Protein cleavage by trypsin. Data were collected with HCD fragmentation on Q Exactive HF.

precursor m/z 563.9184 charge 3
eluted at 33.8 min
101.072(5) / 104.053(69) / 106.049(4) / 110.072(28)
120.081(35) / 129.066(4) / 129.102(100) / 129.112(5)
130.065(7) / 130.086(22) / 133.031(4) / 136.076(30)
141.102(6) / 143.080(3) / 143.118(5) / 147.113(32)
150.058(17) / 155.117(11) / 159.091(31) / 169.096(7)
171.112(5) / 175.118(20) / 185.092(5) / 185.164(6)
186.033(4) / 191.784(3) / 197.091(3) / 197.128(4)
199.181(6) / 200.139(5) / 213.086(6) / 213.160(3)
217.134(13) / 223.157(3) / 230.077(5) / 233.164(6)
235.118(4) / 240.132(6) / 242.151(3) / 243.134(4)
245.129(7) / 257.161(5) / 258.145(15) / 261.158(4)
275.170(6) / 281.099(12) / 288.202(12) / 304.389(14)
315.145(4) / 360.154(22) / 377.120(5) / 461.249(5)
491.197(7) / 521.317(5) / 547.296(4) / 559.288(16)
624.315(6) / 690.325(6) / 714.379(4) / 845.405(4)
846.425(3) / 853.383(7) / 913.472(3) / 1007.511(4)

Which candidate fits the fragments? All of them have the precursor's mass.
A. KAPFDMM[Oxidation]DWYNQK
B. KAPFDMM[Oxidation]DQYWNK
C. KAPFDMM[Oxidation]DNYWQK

Final answer: C, KAPFDMM[Oxidation]DNYWQK.

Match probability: 95%
Ion assignments:
| m/z | ion |
|---|---|
| 101.07 | Q immonium |
| 104.05 | M immonium |
| 120.08 | F immonium |
| 129.10 | y1-H2O |
| 130.09 | y1-NH3 |
| 136.08 | Y immonium |
| 147.11 | y1 |
| 159.09 | W immonium |
| 200.14 | b2 |
| 257.16 | y2-H2O |
| 258.15 | y2-NH3 |
| 275.17 | y2 |
| 360.15 | internal-PFD |
| 461.25 | y3 |
| 491.20 | internal-PFDM |
| 559.29 | b5 |
| 624.32 | y4 |
| 690.33 | b6 |
| 853.38 | y6 |